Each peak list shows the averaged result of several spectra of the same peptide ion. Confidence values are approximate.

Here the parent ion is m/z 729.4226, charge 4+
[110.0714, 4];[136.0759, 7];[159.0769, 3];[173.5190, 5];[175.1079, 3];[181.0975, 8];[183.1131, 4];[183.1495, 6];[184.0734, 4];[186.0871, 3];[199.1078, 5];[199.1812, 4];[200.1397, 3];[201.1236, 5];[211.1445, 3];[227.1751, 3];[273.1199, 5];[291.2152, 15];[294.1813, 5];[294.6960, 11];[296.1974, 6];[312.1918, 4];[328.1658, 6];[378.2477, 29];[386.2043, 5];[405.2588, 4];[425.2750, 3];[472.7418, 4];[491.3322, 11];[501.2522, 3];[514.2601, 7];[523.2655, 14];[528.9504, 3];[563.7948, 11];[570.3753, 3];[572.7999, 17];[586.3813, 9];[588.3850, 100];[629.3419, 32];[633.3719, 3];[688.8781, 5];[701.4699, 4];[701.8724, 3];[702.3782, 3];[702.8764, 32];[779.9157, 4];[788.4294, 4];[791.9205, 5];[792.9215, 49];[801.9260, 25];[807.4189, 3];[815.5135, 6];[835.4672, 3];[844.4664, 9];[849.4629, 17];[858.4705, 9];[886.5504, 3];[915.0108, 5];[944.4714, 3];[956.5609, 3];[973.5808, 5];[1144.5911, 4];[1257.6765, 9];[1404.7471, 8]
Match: (itraq4)-DITWFHTVIFPTILLSANIPLSK(itraq4) 99%
Modified residues: an iTRAQ 4-plex tag on the N-terminus and an iTRAQ 4-plex tag on K23 | Theoretical neutral mass: 2913.6612 Da | Bond coverage: 17 of 22
Peak identities:
[110.0714, 4] [immonium H];[136.0759, 7] [unassigned];[159.0769, 3] [internal SA];[173.5190, 5] [unassigned];[175.1079, 3] [unassigned];[181.0975, 8] [internal PT-H2O];[183.1131, 4] [internal TV-H2O];[183.1495, 6] [internal IP-CO];[184.0734, 4] [unassigned];[186.0871, 3] [internal AN];[199.1078, 5] [internal PT];[199.1812, 4] [internal IL-CO];[200.1397, 3] [unassigned];[201.1236, 5] [internal TV];[211.1445, 3] [internal IP];[227.1751, 3] [internal IL];[273.1199, 5] [internal SAN];[291.2152, 15] [y1];[294.1813, 5] [internal PTI-H2O];[294.6960, 11] [y4²⁺];[296.1974, 6] [unassigned];[312.1918, 4] [internal PTI];[328.1658, 6] [unassigned];[378.2477, 29] [y2];[386.2043, 5] [internal LSAN];[405.2588, 4] [unassigned];[425.2750, 3] [internal PTIL];[472.7418, 4] [b6²⁺];[491.3322, 11] [y3];[501.2522, 3] [unassigned];[514.2601, 7] [b7-H2O²⁺];[523.2655, 14] [b7²⁺];[528.9504, 3] [unassigned];[563.7948, 11] [b8-H2O²⁺];[570.3753, 3] [y4-H2O];[572.7999, 17] [b8²⁺];[586.3813, 9] [unassigned];[588.3850, 100] [y4];[629.3419, 32] [b9²⁺];[633.3719, 3] [unassigned];[688.8781, 5] [unassigned];[701.4699, 4] [y5];[701.8724, 3] [unassigned];[702.3782, 3] [unassigned];[702.8764, 32] [b10²⁺];[779.9157, 4] [unassigned];[788.4294, 4] [unassigned];[791.9205, 5] [unassigned];[792.9215, 49] [b12-H2O²⁺];[801.9260, 25] [b12²⁺];[807.4189, 3] [b5];[815.5135, 6] [y6];[835.4672, 3] [unassigned];[844.4664, 9] [unassigned];[849.4629, 17] [b13-H2O²⁺];[858.4705, 9] [b13²⁺];[886.5504, 3] [y7];[915.0108, 5] [b14²⁺];[944.4714, 3] [b6];[956.5609, 3] [y8-NH3];[973.5808, 5] [y8];[1144.5911, 4] [b8];[1257.6765, 9] [b9];[1404.7471, 8] [b10]

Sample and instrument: The biological material was derived from Plasmodium falciparum. Acquired with HCD fragmentation.